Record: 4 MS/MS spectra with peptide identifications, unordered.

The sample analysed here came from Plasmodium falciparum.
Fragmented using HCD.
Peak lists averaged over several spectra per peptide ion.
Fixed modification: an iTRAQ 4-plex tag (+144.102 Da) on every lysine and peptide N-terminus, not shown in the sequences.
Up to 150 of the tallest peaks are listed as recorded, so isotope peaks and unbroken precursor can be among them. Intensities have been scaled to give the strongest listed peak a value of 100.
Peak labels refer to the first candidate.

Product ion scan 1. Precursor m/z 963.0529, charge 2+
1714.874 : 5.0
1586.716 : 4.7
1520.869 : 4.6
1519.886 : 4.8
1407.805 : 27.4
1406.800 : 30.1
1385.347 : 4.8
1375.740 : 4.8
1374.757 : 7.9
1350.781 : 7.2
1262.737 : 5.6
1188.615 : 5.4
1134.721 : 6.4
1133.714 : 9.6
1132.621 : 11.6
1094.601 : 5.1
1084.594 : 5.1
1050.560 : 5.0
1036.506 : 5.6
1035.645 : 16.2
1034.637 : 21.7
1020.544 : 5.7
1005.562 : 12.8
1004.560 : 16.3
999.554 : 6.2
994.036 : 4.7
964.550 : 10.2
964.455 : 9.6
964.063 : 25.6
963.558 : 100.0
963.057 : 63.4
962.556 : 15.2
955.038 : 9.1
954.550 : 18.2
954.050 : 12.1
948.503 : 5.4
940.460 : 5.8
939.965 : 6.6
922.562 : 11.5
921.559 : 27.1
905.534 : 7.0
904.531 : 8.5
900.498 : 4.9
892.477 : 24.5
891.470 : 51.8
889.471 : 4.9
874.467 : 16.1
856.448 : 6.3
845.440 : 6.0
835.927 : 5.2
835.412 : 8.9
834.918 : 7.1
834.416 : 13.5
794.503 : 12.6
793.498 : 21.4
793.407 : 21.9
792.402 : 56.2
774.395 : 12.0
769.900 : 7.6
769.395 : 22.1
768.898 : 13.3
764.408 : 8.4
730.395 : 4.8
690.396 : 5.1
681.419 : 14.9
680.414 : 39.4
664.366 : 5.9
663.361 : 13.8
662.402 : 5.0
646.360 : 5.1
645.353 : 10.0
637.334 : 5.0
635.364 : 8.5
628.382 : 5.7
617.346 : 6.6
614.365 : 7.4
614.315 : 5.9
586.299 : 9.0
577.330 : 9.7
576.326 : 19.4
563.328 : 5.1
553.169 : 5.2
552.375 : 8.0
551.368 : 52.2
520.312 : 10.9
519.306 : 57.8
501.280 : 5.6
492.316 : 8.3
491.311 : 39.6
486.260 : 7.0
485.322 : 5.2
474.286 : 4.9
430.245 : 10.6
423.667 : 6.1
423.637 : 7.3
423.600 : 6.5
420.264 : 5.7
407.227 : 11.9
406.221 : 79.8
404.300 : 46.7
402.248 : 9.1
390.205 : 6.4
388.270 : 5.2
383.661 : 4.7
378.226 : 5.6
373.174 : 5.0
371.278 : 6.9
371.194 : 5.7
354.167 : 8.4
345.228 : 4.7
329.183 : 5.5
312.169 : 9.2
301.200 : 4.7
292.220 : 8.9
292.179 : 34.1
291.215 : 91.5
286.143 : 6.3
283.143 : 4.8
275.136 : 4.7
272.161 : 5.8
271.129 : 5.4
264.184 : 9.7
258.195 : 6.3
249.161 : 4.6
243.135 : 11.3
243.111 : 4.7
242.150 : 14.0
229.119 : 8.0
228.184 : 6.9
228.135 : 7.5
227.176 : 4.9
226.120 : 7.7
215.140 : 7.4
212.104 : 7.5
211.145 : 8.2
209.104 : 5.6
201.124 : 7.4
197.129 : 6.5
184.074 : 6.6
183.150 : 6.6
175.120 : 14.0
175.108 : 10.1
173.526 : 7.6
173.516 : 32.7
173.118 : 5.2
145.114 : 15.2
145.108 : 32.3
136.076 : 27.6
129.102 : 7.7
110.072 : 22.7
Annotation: 291.215 y1 +K, 404.300 y2 +L, 551.368 y3 +F, 680.414 y4 +E, 793.498 y5 +I, 921.559 y6 +Q, 1034.637 y7 +I, 1133.714 y8 +V, 1262.737 y9 +E, 1406.800 y11 +GS, 1519.886 y12 +I, 292.179 b1 +F, 406.221 b2 +N, 519.306 b3 +I, 576.326 b4 +G, 663.361 b5 +S, 792.402 b6 +E, 891.470 b7 +V, 1004.560 b8 +I, 1132.621 b9 +Q, 1374.757 b11 +IE, 662.402 y4-18, 904.531 y6-17, 645.353 b5-18, 774.395 b6-18, 264.184 a1, 378.226 a2, 491.311 a3, 635.364 a5, 764.408 a6, 954.050 precursor-18^2, 954.550 precursor-17^2, 963.057 precursor^2, 201.124 int(EV-28), 215.140 int(IE-28), 228.135 int(NI), 229.119 int(EV), 242.150 int(IQ), 243.135 int(IE), 371.194 int(QIE), 373.174 int(GSEV), 390.205 int(IEF), 145.108 intact tag, 292.220 y1 13C, 407.227 b2 13C, 492.316 a3 13C, 520.312 b3 13C, 552.375 y3 13C, 577.330 b4 13C, 646.360 b5-18 13C, 664.366 b5 13C, 681.419 y4 13C, 793.407 b6 13C, 794.503 y5 13C, 892.477 b7 13C, 905.534 y6-17 13C, 922.562 y6 13C, 955.038 precursor-17^2 13C, 963.558 precursor^2 13C, 964.063 precursor^2 13C2, 964.550 precursor^2 13C3, 1005.562 b8 13C, 1035.645 y7 13C, 1134.721 y8 13C, 1375.740 b11 13C, 1407.805 y11 13C, 1520.869 y12 13C
ID: FNIGSEVIQIEFLK
Match confidence: 0.99
Modified residues: only the fixed ones | Formula: C85[13C]6H145N19[15N]2O24

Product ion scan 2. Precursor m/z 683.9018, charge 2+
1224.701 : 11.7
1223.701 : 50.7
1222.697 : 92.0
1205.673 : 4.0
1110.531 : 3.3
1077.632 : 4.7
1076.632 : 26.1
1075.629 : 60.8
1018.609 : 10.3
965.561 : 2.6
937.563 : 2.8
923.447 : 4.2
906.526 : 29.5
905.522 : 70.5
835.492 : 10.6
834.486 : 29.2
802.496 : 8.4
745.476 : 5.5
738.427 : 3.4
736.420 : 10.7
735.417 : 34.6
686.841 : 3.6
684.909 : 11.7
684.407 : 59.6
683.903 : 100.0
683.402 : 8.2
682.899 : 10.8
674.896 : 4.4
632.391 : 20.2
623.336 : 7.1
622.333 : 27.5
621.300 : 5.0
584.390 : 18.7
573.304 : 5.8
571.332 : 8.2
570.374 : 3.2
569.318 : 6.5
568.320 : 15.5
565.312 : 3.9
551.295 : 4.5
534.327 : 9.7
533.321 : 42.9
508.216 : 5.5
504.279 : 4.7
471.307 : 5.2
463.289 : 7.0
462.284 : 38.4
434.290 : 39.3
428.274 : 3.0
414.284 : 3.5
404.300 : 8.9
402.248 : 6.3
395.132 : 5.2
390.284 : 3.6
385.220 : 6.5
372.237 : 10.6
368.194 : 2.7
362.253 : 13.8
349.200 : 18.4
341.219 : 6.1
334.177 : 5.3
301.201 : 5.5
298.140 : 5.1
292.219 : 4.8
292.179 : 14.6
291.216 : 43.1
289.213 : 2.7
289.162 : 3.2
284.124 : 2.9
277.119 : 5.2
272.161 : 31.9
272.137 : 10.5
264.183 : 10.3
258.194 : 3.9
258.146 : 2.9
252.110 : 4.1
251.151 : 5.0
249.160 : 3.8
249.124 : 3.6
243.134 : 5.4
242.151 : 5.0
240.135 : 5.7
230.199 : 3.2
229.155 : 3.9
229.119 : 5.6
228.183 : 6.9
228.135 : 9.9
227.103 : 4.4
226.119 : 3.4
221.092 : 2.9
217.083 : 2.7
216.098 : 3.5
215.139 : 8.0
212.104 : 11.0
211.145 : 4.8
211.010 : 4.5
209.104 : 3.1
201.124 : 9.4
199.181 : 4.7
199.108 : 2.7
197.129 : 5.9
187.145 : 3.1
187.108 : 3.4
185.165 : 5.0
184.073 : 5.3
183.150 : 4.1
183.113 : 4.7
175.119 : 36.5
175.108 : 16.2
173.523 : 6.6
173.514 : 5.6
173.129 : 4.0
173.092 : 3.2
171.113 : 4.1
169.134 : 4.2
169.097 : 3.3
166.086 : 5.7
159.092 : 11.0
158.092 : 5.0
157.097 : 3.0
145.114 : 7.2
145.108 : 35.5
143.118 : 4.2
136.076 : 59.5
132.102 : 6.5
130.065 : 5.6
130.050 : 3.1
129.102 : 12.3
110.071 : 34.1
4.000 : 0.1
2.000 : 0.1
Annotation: 175.119 y1 +R, 289.162 y2 +N, 402.248 y3 +L, 565.312 y4 +Y, 622.333 y5 +G, 735.417 y6 +L, 834.486 y7 +V, 905.522 y8 +A, 1018.609 y9 +I, 1075.629 y10 +G, 292.179 b1 +F, 349.200 b2 +G, 462.284 b3 +I, 533.321 b4 +A, 632.391 b5 +V, 745.476 b6 +L, 802.496 b7 +G, 965.561 b8 +Y, 158.092 y1-17, 272.137 y2-17, 385.220 y3-17, 264.183 a1, 434.290 a3, 937.563 a8, 674.896 precursor-18^2, 683.903 precursor^2, 143.118 int(GI-28), 171.113 int(GI), 221.092 int(GY), 228.135 int(LN), 242.151 int(GIA), 334.177 int(LGY), 341.219 int(GIAV), 136.076 immonium Y, 145.108 intact tag, 463.289 b3 13C, 534.327 b4 13C, 623.336 y5 13C, 684.407 precursor^2 13C, 684.909 precursor^2 13C2, 736.420 y6 13C, 835.492 y7 13C, 906.526 y8 13C, 1076.632 y10 13C, 1077.632 y10 13C2
ID: FGIAVLGYLNR
Match confidence: 0.99
Modified residues: only the fixed ones | Formula: C62[13C]3H103N16[15N]O15

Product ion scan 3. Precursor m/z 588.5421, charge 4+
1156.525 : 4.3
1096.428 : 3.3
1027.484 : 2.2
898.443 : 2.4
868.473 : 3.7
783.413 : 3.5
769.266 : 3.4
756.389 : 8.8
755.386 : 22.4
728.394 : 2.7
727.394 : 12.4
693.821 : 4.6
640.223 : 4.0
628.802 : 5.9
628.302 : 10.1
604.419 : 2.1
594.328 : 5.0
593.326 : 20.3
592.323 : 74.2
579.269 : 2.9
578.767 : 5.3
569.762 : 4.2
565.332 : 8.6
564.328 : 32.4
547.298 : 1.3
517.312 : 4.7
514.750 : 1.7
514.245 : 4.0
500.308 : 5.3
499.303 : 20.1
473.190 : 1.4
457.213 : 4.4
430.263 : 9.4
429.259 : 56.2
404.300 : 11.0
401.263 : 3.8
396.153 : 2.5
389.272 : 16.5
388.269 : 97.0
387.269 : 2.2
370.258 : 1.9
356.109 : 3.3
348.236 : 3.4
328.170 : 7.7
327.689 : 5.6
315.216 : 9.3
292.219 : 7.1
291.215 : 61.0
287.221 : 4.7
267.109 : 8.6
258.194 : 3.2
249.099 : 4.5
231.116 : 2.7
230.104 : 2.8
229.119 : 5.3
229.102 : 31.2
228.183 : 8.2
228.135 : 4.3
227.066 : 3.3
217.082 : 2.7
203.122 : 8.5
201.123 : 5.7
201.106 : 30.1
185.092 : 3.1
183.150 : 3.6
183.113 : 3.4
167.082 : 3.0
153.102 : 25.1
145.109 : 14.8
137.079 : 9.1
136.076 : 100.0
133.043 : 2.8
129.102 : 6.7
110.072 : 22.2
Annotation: 291.215 y1 +K, 388.269 y2 +P, 517.312 y3 +E, 327.689 y4^2 +H, 783.413 y5 +E, 898.443 y6 +D, 1027.484 y7 +E, 514.245 y7^2, 1156.525 y8 +E, 578.767 y8^2, 628.302 y9^2 +V, 693.821 y10^2 +M, 315.216 b2 +GL, 429.259 b3 +N, 592.323 b4 +Y, 755.386 b5 +Y, 868.473 b6 +L, 370.258 y2-18, 499.303 y3-18, 569.762 y8-18^2, 287.221 a2, 401.263 a3, 564.328 a4, 727.394 a5, 201.106 int(PM-28), 201.123 int(VE-28), 203.122 int(MV-28), 228.135 int(LN), 229.102 int(PM), 229.119 int(VE), 231.116 int(MV), 249.099 int(EH-18), 267.109 int(EH), 328.170 int(PMV), 396.153 int(EHE), 457.213 int(PMVE), 473.190 int(VEED), 110.072 immonium H, 136.076 immonium Y, 145.109 intact tag, 137.079 immonium Y 13C, 230.104 int(PM) 13C, 292.219 y1 13C, 389.272 y2 13C, 430.263 b3 13C, 500.308 y3-18 13C, 514.750 y7^2 13C, 565.332 a4 13C, 579.269 y8^2 13C, 593.326 b4 13C, 594.328 b4 13C2, 628.802 y9^2 13C, 728.394 a5 13C, 756.389 b5 13C
ID: GLNYYLPMVEEDEHEPK
Match confidence: 0.99
Modified residues: only the fixed ones | Formula: C100[13C]6H159N23[15N]2O33S

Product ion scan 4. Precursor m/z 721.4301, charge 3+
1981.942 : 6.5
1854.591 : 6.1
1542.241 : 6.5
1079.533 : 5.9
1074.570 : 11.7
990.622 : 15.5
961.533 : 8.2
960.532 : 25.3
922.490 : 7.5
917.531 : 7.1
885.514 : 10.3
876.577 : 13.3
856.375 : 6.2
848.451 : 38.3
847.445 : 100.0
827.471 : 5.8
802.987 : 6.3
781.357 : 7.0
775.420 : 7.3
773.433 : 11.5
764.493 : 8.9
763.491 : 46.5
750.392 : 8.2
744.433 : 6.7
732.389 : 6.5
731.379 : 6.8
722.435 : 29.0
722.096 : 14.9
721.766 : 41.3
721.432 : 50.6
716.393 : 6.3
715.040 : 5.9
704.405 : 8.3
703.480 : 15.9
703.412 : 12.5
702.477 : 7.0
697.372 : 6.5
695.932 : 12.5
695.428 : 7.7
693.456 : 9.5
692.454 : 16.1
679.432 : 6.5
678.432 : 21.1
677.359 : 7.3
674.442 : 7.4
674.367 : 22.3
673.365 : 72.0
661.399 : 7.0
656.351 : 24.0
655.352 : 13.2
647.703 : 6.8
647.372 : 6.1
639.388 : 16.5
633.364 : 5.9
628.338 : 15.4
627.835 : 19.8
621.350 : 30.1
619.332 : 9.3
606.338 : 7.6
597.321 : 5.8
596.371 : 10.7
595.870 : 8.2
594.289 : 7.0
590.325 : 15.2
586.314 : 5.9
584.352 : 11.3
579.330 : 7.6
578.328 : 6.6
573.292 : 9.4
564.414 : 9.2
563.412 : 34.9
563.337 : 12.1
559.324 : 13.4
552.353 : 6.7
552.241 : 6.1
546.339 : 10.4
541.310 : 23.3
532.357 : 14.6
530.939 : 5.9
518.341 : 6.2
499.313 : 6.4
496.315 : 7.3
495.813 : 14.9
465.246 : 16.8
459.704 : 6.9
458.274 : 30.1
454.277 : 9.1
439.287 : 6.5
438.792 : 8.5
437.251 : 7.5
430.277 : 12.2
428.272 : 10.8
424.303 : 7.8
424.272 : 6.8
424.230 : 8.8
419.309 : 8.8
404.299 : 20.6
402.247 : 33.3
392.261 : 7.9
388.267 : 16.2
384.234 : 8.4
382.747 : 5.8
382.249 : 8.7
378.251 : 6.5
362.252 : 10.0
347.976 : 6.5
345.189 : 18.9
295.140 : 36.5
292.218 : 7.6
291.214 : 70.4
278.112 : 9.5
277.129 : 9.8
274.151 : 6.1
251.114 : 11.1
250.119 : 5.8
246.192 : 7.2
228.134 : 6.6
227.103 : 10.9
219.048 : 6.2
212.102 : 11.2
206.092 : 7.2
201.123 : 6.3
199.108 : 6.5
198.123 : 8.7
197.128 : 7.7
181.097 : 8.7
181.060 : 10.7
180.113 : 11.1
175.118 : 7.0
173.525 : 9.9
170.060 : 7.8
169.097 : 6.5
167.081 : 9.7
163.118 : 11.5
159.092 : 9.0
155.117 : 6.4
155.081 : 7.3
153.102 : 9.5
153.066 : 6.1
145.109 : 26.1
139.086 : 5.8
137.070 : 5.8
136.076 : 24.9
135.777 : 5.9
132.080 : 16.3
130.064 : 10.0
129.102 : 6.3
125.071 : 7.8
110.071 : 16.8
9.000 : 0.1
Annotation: 291.214 y1 +K, 563.412 y2 +K, 692.454 y3 +E, 763.491 y4 +A, 382.249 y4^2, 876.577 y5 +I, 438.792 y5^2, 990.622 y6 +N, 495.813 y6^2, 552.353 y7^2 +L, 595.870 y8^2 +S, 639.388 y9^2 +S, 695.932 y10^2 +L, 274.151 b1 +E, 345.189 b2 +A, 458.274 b3 +L, 559.324 b4 +T, 673.365 b5 +N, 885.514 b7 +VL, 674.442 y3-18, 541.310 b4-18, 655.352 b5-18, 430.277 a3, 721.432 precursor^3, 145.109 intact tag, 292.218 y1 13C, 382.747 y4^2 13C, 439.287 y5^2 13C, 496.315 y6^2 13C, 564.414 y2 13C, 596.371 y8^2 13C, 674.367 b5 13C, 693.456 y3 13C, 721.766 precursor^3 13C, 722.096 precursor^3 13C2, 722.435 precursor^3 13C3, 764.493 y4 13C
ID: EALTNVLSSLNIAEKK
Match confidence: 0.99
Modified residues: only the fixed ones | Formula: C87[13C]9H168N23[15N]3O29